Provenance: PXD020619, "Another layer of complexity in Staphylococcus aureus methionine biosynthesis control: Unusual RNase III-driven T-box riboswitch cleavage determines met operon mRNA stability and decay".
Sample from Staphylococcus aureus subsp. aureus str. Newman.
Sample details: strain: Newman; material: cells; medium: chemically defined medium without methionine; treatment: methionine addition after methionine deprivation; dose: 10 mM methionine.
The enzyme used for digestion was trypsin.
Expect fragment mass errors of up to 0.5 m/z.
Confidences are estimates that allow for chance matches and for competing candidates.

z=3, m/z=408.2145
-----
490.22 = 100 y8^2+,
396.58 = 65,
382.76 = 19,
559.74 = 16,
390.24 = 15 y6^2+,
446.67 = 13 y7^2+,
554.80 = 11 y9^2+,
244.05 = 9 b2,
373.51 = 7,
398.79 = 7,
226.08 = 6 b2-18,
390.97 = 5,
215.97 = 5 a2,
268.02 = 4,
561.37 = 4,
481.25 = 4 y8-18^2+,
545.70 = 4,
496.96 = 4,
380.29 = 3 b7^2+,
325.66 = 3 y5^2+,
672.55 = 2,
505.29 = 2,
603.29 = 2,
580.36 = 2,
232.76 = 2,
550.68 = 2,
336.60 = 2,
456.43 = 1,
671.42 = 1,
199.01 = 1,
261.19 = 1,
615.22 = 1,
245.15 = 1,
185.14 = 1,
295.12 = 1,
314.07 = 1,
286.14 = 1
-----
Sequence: NESLEDALR(+10)R(+10) (prob. 0.99)
Error: +0.0 ppm
Backbone bonds with an ion: 6 of 9
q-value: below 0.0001
Organism: Staphylococcus aureus
Precursor neutral mass: 1221.622 Da
Residues the ladder does not order: D6-A7, L8-R10